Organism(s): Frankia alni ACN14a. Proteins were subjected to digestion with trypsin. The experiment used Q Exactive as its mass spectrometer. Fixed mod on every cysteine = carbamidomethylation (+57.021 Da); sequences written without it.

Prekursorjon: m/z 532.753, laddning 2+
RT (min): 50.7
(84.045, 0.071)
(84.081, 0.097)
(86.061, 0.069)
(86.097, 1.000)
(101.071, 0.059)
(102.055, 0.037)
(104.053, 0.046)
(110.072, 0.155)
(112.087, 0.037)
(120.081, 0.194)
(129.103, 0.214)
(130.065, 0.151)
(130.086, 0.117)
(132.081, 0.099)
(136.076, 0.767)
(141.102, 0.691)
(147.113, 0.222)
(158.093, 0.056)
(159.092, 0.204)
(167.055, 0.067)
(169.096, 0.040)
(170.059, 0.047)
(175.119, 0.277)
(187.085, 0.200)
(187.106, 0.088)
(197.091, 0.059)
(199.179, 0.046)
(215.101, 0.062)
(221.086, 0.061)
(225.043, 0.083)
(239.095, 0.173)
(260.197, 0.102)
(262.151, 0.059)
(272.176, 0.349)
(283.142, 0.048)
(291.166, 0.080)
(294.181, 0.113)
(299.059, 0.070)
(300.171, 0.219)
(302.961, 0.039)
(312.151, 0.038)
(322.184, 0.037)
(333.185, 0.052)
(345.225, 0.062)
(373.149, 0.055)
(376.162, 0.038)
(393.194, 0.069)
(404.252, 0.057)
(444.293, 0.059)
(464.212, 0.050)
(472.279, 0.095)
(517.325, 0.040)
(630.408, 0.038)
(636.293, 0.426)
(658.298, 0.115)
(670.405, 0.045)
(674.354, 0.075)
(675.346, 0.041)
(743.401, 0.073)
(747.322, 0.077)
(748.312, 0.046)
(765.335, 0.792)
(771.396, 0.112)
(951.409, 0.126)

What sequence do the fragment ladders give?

The uncharged mass of the precursor at m/z 532.753 (2+) is 1063.491 Da.

y ladder (C-terminus first), start = water + proton (19.018):
y1 175.119: +156.101 = R
y2 262.151: +87.032 = S
y3 393.194: +131.043 = M
y5 636.293: +243.099 = tentatively D + Q, or E + N, or G + W, order unknown
y6 765.335: +129.042 = E
y7 951.409: +186.074 = W
Between the last y ion and the whole peptide (MH+): 113.09 = L/I

Together the steps give LWE{243.099}MSR, with each open stretch written as its mass. Read L as L or I.

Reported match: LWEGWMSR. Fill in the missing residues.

GW accounts for the 243.099 gap (calc. 243.101).
Whole peptide: calculated 1063.491 Da, measured 1063.491.

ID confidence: 99%
Annotation: 84.045 E-H2O immonium, 86.097 L/I immonium, 102.055 E immonium, 104.053 M immonium, 112.087 R-NH3 immonium, 158.093 y1-NH3, 159.092 W immonium, 175.119 y1, 262.151 y2, 272.176 a2, 300.171 b2, 373.149 WEG internal, 376.162 y3-NH3, 393.194 y3, 636.293 y5, 747.322 y6-H2O, 748.312 y6-NH3, 765.335 y6, 951.409 y7